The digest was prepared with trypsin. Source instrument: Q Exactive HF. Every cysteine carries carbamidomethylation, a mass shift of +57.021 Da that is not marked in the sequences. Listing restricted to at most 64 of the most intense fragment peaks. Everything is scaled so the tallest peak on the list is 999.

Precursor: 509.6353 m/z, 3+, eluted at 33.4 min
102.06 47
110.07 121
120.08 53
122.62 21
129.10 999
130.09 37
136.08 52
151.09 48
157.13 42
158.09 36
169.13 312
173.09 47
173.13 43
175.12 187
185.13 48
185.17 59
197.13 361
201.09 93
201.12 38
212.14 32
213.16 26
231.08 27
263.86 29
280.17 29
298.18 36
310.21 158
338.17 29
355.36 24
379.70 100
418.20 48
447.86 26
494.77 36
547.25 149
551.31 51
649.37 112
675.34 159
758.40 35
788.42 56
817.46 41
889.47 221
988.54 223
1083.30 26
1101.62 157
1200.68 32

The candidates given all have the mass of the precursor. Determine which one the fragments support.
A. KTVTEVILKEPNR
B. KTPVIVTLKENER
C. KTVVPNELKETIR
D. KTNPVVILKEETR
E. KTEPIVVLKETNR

B, that is, KTPVIVTLKENER. Totals of matched b and y ions: 2 for A, 13 for B, 2 for C, 2 for D and 2 for E.

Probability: 99%
Labelled peaks:
ion	m/z
imm(E)	102.06
y1-NH3	158.09
y1	175.12
b2-H2O	212.14
internal PVI	310.21
y5²⁺	338.17
y3	418.20
y8²⁺	494.77
y4	547.25
y9²⁺	551.31
y11²⁺	649.37
y5	675.34
y6	788.42
y7	889.47
y8	988.54
y9	1101.62
y10	1200.68